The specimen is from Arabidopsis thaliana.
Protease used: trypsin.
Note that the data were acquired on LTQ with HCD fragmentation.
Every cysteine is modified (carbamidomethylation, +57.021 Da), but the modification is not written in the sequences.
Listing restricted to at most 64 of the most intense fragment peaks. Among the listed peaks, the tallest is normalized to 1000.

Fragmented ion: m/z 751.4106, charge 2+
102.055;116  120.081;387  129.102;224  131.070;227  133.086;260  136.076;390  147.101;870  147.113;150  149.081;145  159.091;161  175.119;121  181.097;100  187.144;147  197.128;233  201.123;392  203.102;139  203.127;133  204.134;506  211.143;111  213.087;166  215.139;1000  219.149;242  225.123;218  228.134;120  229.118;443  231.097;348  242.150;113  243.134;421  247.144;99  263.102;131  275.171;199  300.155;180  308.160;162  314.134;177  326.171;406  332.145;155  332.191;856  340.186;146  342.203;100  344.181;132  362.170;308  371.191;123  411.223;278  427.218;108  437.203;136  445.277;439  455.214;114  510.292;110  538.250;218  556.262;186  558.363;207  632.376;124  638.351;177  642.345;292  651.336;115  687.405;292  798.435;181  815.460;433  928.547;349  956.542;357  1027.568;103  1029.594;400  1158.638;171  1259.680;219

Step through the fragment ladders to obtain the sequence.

From precursor m/z 751.4106 and charge 2+, the neutral mass comes to 1500.807 Da.

Starting from water plus a proton (19.018), the y series reads from the C-terminus:
y1 147.113: +128.095 = K
y2 204.134: +57.021 = G
y3 275.171: +71.037 = A
y4 332.191: +57.020 = G
y5 445.277: +113.086 = L/I
y6 558.363: +113.086 = L/I
y7 687.405: +129.042 = E
y8 815.460: +128.055 = Q
y9 928.547: +113.087 = L/I
y10 1029.594: +101.047 = T
y11 1158.638: +129.044 = E
y12 1259.680: +101.042 = T
Delta (MH+ - last y): 242.13 = a gap consistent with E + L/I, or K + N

b series, N-terminal residue first, counted from a proton (1.007):
b2 243.134: +242.127 = a gap consistent with E + L/I, or K + N
b3 344.181: +101.047 = T

Reading, N- to C-terminus: [gap 242.127]TETLQELLGAGK (unresolved stretches are given as masses). L is written for L/I.

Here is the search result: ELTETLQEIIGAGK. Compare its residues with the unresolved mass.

242.127 Da is EL, whose residues add up to 242.127.
Total: 1500.804 Da calculated, 1500.807 Da from the precursor.

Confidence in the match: confident
Ions assigned: 102.055 -> a(1); 129.102 -> y(1)-H2O; 147.113 -> y(1); 203.102 -> internal-TE-CO; 204.134 -> y(2); 213.087 -> internal-TE-H2O; 215.139 -> a(2); 225.123 -> b(2)-H2O; 231.097 -> internal-TE; 242.150 -> internal-LQ; 243.134 -> b(2); 275.171 -> y(3); 314.134 -> internal-TET-H2O; 326.171 -> b(3)-H2O; 332.145 -> internal-TET; 332.191 -> y(4); 344.181 -> b(3); 371.191 -> internal-LQE; 445.277 -> y(5); 455.214 -> b(4)-H2O; 556.262 -> b(5)-H2O; 558.363 -> y(6); 687.405 -> y(7); 798.435 -> y(8)-NH3; 815.460 -> y(8); 928.547 -> y(9); 1029.594 -> y(10); 1158.638 -> y(11); 1259.680 -> y(12)